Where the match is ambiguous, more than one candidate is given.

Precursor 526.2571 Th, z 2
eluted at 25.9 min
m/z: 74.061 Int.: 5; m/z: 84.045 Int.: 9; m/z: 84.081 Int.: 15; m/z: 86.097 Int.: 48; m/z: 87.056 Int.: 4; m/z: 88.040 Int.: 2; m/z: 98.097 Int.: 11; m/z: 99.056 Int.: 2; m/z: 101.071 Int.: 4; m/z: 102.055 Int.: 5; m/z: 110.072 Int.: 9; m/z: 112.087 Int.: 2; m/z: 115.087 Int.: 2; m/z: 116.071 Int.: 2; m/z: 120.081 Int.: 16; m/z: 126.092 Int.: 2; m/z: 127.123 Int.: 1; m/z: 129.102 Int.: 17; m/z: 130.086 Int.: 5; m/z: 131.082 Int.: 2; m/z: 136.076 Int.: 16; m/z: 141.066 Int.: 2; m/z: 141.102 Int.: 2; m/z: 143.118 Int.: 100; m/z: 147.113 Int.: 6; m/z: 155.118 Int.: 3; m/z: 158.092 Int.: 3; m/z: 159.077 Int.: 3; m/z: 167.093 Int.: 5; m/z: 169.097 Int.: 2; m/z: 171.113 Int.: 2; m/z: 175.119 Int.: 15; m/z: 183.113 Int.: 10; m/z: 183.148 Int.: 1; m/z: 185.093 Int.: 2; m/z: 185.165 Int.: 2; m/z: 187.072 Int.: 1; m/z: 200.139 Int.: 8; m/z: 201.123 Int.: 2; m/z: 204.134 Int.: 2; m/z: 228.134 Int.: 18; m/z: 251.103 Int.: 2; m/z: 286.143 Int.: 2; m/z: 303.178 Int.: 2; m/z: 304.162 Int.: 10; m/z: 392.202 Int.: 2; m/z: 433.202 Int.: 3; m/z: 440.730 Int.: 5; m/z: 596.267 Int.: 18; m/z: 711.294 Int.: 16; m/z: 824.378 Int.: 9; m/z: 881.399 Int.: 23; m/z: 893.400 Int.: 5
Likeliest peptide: (+57.02)-LGLDYEER [85%]
PTMs: carbamidomethylation on the N-terminus
Chemical formula: C45H70N12O17
Error: +1.4 ppm
Intensity explained: 66%
From protein: Prohibitin-2 (PHB2, Q99623)
Species: Homo sapiens
Neutral mass: 1050.500 Da
Residues the ladder does not order: none
Marked peaks: E-H2O immonium (84.045); L/I immonium (86.097); D immonium (88.040); E immonium (102.055); R-NH3 immonium (112.087); Y immonium (136.076); a1+ (143.118); y1-NH3+ (158.092); b1+ (171.113); y1+ (175.119); a2+ (200.139); b2+ (228.134); y2+ (304.162); y3+ (433.202); y4+ (596.267); y5+ (711.294); y6+ (824.378); y7+ (881.399)

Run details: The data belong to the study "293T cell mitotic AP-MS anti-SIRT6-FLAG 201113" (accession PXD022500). The sample was taken from Homo sapiens. The sample: strain: HEK293T; material: cells; treatment: paclitaxel (mitotic arrest); time: mitosis; medium: DMEM with 10% fetal bovine serum; extract: anti-FLAG immunoprecipitation, in-gel digest. Proteolysis: trypsin. The fragmentation method was HCD, and the measurements were made on Q Exactive HF.